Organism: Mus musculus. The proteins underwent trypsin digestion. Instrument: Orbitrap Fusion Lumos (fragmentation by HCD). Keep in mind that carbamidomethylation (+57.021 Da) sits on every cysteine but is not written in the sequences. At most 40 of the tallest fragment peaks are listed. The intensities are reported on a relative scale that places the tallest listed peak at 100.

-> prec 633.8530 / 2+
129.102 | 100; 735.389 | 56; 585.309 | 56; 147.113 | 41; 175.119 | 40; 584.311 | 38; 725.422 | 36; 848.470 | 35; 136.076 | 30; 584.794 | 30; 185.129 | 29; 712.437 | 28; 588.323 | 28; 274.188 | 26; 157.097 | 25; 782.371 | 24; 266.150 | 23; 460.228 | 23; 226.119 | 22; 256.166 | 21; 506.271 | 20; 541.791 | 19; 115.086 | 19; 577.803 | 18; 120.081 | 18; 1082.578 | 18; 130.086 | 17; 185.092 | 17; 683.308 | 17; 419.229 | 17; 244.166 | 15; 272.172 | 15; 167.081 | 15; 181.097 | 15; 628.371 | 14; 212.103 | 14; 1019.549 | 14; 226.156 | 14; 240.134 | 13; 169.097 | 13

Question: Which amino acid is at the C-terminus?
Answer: Arginine [R].

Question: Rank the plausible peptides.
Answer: IAAYLFKGNNR (prob. 0.99)

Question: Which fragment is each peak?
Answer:
120.081  F immonium
136.076  Y immonium
175.119  y1
185.129  b2
256.166  b3
419.229  b4
460.228  y4
506.271  y8++
541.791  y9++
588.323  y5
735.389  y6
848.470  y7
1082.578  y9

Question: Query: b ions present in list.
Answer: b2, b3 and b4.

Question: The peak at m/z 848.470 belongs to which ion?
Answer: m/z 848.470 = y7; the last 7 residues (LFKGNNR), charge 1+.

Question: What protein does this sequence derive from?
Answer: Clathrin heavy chain 1 (Cltc, Q68FD5), residues 1510 to 1520 (shared; other genes: 1).

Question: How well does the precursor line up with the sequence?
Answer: We calculate m/z 633.8513, so the error is +2.7 ppm.